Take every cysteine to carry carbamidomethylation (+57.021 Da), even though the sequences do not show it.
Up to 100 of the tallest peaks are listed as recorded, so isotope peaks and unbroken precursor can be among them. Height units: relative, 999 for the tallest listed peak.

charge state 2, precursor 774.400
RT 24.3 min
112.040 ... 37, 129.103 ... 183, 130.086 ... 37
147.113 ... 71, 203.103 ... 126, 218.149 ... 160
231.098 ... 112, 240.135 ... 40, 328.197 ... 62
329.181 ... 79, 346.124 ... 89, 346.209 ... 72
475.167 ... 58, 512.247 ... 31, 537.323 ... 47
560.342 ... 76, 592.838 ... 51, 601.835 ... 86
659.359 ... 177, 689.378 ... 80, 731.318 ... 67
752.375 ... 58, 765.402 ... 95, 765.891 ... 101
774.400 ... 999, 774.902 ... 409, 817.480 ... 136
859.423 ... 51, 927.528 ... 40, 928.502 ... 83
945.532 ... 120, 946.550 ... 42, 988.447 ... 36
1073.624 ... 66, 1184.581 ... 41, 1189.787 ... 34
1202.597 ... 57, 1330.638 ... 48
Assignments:
129.103: y1-H2O+
130.086: y1-NH3+
147.113: y1+
203.103: a2+
218.149: y2+
231.098: b2+
328.197: y3-H2O+
329.181: y3-NH3+
346.124: b3+
346.209: y3+
475.167: b4+
537.323: y9++
560.342: y5+
592.838: y10-H2O++
601.835: y10++
659.359: y11++
689.378: y6+
731.318: b6+
765.402: parent-H2O++
765.891: parent-NH3++
774.400: parent++
774.902: parent++ iso1
817.480: y7+
859.423: b7+
927.528: y8-H2O+
928.502: y8-NH3+
945.532: y8+
988.447: b8+
1073.624: y9+
1184.581: b10-H2O+
1202.597: b10+
1330.638: b11+
Best hit: TEDEKQKETIQAK, high, 99%
Formula: C64H110N18O26
Share of listed intensity explained: 94%
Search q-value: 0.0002
Residues the ladder does not order: T1-E2, T9-I10

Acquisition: Protease for the digest: trypsin. The peptide ions were fragmented by HCD; the mass spectrometer was Q Exactive.